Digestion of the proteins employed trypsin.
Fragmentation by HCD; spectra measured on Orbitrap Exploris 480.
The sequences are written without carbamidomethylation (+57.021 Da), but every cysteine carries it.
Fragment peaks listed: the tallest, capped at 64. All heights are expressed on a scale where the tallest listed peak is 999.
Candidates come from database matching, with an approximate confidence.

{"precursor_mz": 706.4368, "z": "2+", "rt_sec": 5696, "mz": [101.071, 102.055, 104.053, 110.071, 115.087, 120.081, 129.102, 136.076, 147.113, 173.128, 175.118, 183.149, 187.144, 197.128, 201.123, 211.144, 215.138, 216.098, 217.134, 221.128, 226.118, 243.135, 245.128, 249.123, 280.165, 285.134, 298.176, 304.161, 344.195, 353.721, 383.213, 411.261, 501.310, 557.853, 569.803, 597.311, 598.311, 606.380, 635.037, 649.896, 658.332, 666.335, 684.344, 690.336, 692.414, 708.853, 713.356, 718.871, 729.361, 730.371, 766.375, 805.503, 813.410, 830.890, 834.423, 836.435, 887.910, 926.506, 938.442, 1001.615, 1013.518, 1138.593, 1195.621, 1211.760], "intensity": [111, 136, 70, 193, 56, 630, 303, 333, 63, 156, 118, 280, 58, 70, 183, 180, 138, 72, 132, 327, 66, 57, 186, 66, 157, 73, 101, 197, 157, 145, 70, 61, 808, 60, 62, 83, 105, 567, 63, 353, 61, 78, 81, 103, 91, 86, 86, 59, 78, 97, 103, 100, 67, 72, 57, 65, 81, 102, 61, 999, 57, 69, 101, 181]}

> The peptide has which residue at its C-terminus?
Residue: arginine (R).

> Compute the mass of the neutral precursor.
The calculation (m/z − 1.00728) × 2 returns 1410.859 Da.

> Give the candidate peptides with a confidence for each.
- ISPLPVLKEIFR - 0.90
- ISPIPVLKEIFR - 0.05

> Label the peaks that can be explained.
imm E 102.055; imm F 120.081; a2 173.128; y1 175.118; internal PL-CO 183.149; internal PV 197.128; b2 201.123; internal PL 211.144; internal EI-CO 215.138; internal EI 243.135; b3-H2O 280.165; b3 298.176; b4 411.261; y8 2+ 501.310; y9 2+ 557.853; y10 2+ 606.380; y11 2+ 649.896; y5 692.414; y8 1001.615; y10 1211.760